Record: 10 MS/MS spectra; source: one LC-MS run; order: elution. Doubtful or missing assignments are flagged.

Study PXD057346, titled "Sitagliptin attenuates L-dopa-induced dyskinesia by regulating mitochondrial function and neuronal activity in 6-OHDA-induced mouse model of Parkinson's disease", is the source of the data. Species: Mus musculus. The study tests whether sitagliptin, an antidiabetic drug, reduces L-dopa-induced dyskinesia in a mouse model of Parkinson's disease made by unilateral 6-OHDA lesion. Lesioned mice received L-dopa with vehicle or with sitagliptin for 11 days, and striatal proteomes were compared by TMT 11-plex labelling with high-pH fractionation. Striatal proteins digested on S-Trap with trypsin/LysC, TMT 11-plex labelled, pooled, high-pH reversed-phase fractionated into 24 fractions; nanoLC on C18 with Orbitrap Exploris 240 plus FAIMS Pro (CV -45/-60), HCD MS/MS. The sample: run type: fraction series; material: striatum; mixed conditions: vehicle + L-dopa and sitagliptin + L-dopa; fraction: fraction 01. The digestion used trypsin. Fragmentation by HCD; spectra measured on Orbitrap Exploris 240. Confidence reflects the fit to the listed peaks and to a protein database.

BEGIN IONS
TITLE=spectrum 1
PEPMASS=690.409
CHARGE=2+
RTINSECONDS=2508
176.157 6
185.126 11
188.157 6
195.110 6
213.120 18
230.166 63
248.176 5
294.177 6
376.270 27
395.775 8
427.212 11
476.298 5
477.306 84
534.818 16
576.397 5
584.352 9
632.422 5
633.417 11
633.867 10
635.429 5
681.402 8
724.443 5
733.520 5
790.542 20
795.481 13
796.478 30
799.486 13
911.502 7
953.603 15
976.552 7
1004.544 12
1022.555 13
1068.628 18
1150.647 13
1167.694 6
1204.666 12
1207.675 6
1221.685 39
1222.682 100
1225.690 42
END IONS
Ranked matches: no confident match

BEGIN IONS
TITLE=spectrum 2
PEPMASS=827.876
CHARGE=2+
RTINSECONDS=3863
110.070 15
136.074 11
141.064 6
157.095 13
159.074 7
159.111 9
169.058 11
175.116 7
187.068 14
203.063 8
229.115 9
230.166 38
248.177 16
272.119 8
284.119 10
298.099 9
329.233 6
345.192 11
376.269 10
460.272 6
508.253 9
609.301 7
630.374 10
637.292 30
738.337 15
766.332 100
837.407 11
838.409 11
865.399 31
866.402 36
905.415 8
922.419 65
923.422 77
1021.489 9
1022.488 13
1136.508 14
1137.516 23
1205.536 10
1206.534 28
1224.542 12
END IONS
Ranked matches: not identified

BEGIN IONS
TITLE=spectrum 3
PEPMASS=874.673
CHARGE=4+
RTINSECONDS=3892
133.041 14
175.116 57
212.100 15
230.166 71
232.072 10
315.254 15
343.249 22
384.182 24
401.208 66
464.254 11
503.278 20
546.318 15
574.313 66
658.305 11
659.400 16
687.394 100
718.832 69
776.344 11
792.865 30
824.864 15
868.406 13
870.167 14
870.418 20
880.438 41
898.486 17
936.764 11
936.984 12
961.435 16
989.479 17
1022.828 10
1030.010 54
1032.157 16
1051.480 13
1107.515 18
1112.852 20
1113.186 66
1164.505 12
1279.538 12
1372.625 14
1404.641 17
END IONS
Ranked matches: none found

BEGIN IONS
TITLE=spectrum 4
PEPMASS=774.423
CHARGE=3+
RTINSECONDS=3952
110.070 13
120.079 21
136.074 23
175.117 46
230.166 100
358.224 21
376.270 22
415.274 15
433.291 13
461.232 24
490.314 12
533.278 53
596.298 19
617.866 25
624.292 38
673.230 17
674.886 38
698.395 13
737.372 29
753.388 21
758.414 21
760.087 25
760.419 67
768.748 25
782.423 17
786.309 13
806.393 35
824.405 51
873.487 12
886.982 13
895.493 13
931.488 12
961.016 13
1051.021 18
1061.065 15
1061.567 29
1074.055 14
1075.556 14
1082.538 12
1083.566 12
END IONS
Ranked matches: unassigned

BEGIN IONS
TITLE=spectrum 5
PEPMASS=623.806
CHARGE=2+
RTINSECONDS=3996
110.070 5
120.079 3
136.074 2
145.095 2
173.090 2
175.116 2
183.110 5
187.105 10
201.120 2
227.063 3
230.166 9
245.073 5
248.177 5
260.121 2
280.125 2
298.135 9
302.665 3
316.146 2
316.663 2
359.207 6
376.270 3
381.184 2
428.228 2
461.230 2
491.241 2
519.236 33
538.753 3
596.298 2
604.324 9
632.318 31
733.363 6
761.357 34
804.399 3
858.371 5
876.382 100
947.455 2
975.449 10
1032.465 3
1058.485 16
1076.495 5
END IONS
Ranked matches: no confident match

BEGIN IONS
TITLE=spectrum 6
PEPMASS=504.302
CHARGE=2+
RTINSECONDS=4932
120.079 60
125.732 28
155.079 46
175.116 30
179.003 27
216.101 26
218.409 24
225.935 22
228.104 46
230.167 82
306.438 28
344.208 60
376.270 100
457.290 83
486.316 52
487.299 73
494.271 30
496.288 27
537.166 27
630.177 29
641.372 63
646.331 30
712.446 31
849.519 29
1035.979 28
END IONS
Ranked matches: none found

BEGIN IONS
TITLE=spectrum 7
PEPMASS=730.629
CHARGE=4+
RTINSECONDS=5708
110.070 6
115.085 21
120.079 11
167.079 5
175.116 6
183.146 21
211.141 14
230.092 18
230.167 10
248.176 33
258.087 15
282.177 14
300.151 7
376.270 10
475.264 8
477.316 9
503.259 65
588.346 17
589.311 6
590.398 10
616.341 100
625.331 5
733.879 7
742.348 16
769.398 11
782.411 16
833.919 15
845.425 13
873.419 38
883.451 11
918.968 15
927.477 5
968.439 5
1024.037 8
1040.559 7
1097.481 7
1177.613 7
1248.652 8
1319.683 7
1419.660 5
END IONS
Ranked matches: no reliable match

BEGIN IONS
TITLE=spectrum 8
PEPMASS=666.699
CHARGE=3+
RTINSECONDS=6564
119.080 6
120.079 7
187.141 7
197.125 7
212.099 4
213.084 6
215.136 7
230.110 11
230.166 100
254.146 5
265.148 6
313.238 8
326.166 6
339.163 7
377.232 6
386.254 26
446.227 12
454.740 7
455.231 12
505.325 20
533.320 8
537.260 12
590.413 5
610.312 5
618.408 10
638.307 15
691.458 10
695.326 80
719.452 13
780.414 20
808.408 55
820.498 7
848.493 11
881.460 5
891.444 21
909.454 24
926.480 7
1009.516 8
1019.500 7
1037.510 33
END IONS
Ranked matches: unidentified

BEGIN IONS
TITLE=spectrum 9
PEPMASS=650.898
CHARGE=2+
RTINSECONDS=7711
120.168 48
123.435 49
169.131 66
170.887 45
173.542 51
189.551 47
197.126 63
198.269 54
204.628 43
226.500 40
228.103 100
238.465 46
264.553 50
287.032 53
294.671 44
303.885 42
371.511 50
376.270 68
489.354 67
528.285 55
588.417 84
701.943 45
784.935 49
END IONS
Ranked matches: unidentified

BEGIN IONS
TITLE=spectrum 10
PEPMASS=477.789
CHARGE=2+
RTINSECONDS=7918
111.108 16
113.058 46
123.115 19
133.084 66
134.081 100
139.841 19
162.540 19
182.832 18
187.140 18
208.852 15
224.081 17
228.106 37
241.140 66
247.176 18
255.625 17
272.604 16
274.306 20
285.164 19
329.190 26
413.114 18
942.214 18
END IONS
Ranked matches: unassigned